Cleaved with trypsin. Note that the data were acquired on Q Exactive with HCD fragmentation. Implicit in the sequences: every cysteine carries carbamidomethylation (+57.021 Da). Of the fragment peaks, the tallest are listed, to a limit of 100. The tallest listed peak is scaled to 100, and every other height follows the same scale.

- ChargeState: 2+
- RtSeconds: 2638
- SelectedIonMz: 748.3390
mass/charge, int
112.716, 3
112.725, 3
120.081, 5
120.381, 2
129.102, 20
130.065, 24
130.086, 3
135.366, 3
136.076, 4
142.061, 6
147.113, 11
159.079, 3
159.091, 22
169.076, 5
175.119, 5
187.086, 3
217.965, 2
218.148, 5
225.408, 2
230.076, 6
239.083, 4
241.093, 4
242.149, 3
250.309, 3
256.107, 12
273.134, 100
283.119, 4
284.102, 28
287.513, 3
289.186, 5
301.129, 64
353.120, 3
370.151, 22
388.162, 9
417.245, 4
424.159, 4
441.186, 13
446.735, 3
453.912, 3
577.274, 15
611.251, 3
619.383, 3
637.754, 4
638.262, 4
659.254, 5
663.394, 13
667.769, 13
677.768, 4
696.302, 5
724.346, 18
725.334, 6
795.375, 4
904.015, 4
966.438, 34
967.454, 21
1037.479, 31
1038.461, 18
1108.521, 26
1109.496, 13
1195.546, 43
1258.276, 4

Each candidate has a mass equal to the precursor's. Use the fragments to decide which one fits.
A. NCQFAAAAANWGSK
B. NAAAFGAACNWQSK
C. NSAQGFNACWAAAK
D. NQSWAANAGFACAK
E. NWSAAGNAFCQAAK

E, sequence NWSAAGNAFCQAAK. The number of matched b and y ions is 1 for A, 1 for B, 3 for C, 3 for D and 13 for E.

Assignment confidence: confident, 99%
Fragment matches: {"273.13": "a2", "301.13": "b2", "1195.55": "y12", "966.44": "y9", "1037.48": "y10", "284.10": "b2-17", "1108.52": "y11", "159.09": "immonium W", "370.15": "b3-18", "129.10": "y1-18", "724.35": "y6", "577.27": "y5", "441.19": "b4-18", "147.11": "y1", "388.16": "b3", "218.15": "y2", "289.19": "y3", "120.08": "immonium F", "283.12": "b2-18", "795.38": "y7", "417.25": "y4", "130.09": "y1-17"}